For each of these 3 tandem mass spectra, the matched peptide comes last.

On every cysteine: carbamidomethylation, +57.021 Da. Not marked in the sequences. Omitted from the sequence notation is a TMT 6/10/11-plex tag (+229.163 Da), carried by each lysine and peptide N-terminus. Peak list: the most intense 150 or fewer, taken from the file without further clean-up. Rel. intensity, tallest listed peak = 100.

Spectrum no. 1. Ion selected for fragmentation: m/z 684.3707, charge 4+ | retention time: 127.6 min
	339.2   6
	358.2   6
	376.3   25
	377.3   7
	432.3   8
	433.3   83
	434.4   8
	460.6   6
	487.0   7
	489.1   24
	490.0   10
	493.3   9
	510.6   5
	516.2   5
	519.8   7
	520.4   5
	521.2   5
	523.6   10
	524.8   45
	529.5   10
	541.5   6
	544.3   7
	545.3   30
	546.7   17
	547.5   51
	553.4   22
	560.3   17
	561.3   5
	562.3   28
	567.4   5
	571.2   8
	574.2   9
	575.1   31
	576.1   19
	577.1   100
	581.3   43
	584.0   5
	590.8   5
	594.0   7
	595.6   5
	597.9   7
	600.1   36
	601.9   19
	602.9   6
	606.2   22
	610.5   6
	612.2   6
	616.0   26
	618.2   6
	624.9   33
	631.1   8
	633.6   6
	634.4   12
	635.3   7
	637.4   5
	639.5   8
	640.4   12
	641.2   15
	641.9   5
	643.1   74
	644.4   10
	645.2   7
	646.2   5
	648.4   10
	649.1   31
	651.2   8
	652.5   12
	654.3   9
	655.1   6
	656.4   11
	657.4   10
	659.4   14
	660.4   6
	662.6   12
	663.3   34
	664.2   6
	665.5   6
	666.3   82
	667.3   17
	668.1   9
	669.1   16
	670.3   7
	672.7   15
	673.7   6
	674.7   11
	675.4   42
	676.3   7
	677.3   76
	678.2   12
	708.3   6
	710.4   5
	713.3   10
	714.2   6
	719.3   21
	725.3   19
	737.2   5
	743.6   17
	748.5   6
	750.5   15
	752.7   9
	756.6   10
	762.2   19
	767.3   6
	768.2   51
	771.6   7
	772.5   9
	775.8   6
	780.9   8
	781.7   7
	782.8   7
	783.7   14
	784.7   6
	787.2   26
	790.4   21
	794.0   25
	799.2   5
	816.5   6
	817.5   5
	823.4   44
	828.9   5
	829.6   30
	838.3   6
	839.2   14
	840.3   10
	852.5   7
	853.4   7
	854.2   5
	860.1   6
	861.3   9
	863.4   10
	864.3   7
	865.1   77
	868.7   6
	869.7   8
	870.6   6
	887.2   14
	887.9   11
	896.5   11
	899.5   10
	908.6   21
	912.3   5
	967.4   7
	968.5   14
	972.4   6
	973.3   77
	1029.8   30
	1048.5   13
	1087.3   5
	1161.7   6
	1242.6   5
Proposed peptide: AKEVVENEQTAASELDEGK (prob. 99%)
Formula: C108[13C]12H199N26[15N]3O42; Precursor error: -3.8 ppm; Measured neutral mass: 2733.454 Da; Order not fixed by the main ion series: A1-V5, E6-Q9
Ion assignments: 376.3 y1+ | 377.3 y1+ M+1 | 433.3 y2+ | 434.4 y2+ M+1 | 493.3 b5++ | 544.3 y3-H2O+ | 562.3 y3+ | 575.1 y9++ | 640.4 b2-H2O+ | 677.3 y4+ | 678.2 y4+ M+1 | 743.6 b9++ | 790.4 y5+ | 794.0 b10++ | 829.6 b11++ | 865.1 b12++ | 908.6 b13++ | 973.3 b14++ | 1029.8 b15++

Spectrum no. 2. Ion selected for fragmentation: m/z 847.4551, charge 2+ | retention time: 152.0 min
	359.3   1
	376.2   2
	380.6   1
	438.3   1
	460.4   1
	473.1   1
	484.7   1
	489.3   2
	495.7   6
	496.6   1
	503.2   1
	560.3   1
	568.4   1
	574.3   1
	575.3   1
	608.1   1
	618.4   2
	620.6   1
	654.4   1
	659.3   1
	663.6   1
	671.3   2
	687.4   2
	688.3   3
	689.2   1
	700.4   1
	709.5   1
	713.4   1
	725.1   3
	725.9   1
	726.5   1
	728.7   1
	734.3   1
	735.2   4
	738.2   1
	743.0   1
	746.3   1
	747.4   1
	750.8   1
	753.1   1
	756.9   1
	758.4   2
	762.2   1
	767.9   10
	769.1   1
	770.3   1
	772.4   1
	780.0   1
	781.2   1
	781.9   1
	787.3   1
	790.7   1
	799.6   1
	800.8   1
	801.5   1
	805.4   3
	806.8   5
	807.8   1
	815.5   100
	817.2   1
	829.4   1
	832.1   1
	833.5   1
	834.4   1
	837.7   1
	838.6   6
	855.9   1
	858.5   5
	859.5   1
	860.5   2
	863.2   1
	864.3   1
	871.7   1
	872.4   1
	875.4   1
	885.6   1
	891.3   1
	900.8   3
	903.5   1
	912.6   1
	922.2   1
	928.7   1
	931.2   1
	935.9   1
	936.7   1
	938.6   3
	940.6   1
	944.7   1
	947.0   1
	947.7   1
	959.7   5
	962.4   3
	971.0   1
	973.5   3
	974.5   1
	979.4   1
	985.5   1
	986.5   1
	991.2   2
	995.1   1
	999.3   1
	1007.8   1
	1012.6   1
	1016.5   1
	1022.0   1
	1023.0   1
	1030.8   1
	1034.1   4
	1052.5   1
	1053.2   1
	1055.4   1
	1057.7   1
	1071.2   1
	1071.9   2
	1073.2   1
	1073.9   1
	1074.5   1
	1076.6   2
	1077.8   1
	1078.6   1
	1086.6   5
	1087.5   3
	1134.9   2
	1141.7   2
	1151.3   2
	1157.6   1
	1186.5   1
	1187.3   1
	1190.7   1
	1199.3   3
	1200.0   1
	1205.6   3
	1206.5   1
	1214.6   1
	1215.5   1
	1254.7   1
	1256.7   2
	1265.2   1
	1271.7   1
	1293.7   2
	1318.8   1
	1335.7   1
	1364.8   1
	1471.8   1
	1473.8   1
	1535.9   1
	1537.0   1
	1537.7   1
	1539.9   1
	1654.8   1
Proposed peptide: ENM(ox)DVLEELK (prob. 90%)
Formula: C67[13C]8H126N14[15N]2O25S; Precursor error: -3.1 ppm; Measured neutral mass: 1692.896 Da; Order not fixed by the main ion series: E1-D4, V5-E8, L9-K10
Ion assignments: 735.2 b4+ | 838.6 precursor-H2O++ | 959.7 y6+ | 1205.6 b8+ | 1206.5 b8+ M+1

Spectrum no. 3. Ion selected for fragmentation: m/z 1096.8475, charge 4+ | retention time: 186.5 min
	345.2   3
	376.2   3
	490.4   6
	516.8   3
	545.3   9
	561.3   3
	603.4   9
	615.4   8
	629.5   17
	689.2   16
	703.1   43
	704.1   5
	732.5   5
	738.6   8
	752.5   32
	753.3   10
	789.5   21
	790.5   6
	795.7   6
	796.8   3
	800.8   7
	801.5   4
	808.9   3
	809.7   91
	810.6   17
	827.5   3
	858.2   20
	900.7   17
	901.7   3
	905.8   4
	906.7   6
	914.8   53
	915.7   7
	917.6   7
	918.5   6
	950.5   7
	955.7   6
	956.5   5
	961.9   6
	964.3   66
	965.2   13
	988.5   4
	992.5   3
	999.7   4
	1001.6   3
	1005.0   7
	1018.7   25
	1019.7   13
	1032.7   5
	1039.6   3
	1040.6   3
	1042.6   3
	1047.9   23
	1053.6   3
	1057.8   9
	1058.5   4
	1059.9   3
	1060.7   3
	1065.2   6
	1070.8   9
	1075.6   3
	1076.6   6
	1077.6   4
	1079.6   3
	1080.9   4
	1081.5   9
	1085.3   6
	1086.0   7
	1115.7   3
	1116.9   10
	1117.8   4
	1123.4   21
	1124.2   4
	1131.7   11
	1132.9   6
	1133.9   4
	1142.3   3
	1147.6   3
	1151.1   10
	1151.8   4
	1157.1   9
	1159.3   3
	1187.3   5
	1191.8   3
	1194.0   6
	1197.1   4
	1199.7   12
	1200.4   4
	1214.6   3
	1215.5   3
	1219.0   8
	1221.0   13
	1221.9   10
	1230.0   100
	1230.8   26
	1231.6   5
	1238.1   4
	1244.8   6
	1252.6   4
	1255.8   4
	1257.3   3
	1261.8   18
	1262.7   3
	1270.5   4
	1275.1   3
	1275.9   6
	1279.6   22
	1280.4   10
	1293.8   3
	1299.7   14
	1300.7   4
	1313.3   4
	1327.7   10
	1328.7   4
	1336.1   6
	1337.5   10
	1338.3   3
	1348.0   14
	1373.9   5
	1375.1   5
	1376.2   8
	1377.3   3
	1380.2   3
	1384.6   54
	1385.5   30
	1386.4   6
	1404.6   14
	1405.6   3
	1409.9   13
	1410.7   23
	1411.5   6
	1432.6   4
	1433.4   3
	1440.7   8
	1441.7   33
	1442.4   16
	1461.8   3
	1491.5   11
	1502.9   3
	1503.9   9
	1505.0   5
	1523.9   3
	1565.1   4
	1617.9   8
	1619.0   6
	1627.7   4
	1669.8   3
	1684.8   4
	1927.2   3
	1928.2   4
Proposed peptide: DSENKGPAFVNPLVPENKEEEELITQGELNK (prob. 99%)
Formula: C182[13C]16H319N43[15N]4O63; Precursor error: -0.3 ppm; Measured neutral mass: 4383.361 Da; Order not fixed by the main ion series: S2-E3, N4-K5, P7-A8, P15-E16, N17-E20
Ion assignments: 345.2 b1+ | 376.2 y1+ | 490.4 y2+ | 545.3 b6++ | 561.3 b3+ | 603.4 y3+ | 629.5 b8++ | 703.1 b9++ | 732.5 y4+ | 752.5 b10++ | 789.5 y5+ | 790.5 y5+ M+1 | 809.7 b11++ | 858.2 b12++ | 914.8 b13++ | 917.6 y6+ | 964.3 b14++ | 1018.7 y7+ | 1019.7 y7+ M+1 | 1032.7 b5+ | 1047.9 b22+++ | 1116.9 y15++ | 1131.7 y8+ | 1132.9 y8+ M+1 | 1230.0 y17++ | 1244.8 y9+ | 1279.6 y18++ | 1373.9 y10+ | 1384.6 y20++ | 1404.6 b9+ | 1405.6 b9+ M+1 | 1441.7 y21++ or b20++ | 1502.9 y11+ | 1503.9 b10+ | 1505.0 b10+ M+1 | 1617.9 b11+ | 1619.0 b11+ M+1 | 1927.2 b14+ | 1928.2 b14+ M+1

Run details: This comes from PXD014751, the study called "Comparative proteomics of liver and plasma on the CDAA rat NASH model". Organism: Rattus norvegicus. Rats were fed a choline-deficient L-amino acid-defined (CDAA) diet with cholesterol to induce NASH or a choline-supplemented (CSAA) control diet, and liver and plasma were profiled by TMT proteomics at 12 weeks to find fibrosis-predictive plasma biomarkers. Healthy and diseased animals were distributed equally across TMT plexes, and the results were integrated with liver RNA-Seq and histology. Sample details: strain: Han Wistar (RjHan:WI); time: 12 weeks on diet; diet: CDAA and CSAA animals mixed in one TMT plex. The protease used was trypsin. Instrument = Orbitrap Fusion Lumos; fragmentation = CID. The fragment scans are low resolution (about ±0.5 m/z).